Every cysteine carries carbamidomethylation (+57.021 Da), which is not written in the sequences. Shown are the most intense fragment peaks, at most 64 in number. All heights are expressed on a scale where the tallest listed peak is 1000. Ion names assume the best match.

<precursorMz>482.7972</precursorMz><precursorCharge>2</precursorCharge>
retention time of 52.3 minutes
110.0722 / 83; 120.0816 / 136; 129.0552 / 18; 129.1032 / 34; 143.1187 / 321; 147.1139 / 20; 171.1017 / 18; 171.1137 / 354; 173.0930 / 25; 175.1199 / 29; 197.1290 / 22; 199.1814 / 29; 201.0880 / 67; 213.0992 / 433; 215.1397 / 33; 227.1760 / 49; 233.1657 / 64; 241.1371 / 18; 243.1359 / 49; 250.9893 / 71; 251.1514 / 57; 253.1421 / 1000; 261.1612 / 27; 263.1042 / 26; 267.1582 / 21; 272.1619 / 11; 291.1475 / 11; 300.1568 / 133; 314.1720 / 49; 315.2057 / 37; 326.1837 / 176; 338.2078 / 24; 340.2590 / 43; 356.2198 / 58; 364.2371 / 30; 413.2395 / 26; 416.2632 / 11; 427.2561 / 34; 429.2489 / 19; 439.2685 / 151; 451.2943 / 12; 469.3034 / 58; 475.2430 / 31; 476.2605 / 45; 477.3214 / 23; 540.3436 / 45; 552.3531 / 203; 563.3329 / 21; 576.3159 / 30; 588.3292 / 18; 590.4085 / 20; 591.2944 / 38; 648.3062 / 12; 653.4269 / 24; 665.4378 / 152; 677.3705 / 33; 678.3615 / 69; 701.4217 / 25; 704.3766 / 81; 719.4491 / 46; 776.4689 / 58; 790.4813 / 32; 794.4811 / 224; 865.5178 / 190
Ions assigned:
  213.10 y2
  326.18 y3
  439.27 y4
  552.35 y5
  665.44 y6
  794.48 y7
  865.52 y8
  171.11 b2
  300.16 b3
  413.24 b4
  776.47 y7-18
  143.12 a2
  272.16 a3
  173.09 internal AE-28
  199.18 internal LL-28
  201.09 internal AE
  215.14 internal EL-28
  227.18 internal LL
  243.14 internal EL
  251.15 internal LH
  314.17 internal AEL
  338.21 internal ELL-18
  340.26 internal LLL
  356.22 internal ELL
  364.24 internal LLH
  427.26 internal AELL
  469.30 internal ELLL
  477.32 internal LLLH
  110.07 immonium H
First choice: VAELLLLHG (confidence 99%)
Chemical formula: C45H77N11O12 | Precursor mass error: +4.7 ppm | Bond coverage: 7 of 8 | Precursor neutral mass: 963.580 Da | Residues whose order the peaks leave open: H8-G9

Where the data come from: The sample comes from Homo sapiens. The method of fragmentation was HCD.